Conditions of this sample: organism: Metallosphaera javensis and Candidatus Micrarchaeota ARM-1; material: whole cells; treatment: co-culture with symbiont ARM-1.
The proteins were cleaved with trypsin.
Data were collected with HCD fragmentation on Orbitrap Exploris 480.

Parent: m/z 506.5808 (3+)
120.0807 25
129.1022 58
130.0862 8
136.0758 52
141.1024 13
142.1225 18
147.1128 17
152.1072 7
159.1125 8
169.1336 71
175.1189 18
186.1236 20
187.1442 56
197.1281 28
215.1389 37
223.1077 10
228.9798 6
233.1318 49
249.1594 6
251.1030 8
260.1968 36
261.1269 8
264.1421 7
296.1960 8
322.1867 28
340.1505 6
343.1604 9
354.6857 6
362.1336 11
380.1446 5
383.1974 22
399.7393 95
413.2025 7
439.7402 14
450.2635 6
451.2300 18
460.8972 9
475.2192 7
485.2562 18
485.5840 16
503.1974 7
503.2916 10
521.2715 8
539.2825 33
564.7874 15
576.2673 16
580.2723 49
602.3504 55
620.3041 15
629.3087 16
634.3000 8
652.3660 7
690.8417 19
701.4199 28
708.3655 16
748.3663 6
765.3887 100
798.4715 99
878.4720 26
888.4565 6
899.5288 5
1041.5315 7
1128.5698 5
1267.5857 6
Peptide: not identified